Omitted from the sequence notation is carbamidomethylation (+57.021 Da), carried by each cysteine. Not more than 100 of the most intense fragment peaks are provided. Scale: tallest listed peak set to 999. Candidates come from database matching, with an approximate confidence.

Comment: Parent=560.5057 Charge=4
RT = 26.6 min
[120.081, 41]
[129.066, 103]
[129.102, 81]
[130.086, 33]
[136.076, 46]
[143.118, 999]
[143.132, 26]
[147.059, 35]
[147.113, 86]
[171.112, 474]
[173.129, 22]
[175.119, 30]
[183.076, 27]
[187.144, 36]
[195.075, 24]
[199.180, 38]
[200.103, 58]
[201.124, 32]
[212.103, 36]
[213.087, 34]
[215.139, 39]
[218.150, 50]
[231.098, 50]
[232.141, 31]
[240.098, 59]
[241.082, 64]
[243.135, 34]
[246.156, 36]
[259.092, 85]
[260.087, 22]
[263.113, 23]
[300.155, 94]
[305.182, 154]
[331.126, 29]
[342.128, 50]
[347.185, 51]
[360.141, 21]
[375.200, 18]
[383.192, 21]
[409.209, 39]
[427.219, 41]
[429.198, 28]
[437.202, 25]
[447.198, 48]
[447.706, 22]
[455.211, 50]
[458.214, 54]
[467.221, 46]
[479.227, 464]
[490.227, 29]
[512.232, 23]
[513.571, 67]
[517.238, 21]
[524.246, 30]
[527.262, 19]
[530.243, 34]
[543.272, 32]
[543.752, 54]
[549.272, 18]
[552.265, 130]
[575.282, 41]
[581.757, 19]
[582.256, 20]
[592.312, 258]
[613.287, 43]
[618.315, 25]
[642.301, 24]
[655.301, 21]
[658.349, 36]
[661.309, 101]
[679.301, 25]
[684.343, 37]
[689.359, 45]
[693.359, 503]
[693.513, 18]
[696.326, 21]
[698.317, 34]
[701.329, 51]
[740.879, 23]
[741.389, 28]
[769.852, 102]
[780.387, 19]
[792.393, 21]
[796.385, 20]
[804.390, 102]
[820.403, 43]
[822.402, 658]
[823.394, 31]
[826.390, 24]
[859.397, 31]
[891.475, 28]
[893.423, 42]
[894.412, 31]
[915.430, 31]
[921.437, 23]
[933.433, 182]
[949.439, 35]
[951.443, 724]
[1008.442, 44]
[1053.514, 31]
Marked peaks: 769.85 (y13^2), 661.31 (y18^3), 513.57 (y13^3), 241.08 (b2-NH3), 240.10 (b2-H2O), 543.75 (y9^2), 701.33 (y12^2), 689.36 (y6), 613.29 (y16^3), 820.40 (y7), 246.16 (y2), 949.44 (y8), 175.12 (y1), 490.23 (y4), 618.32 (y5), 826.39 (y14^2), 642.30 (y17^3), 375.20 (y3)
Sequence: EQGSDAIHDTVHEMAKDEAR, probable, 90%
Modifications: none
Chemical formula: C90H143N29O36S
Monoisotopic mass: 2237.9971 Da
Precursor error: -1.5 ppm
Explained intensity: 11%
Neutral mass: 2237.994 Da
Residues whose order the peaks leave open: E1-Q2, D5-A6, D9-V11

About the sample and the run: The peptides result from digestion with trypsin. The fragmentation method was HCD, and the measurements were made on Q Exactive HF.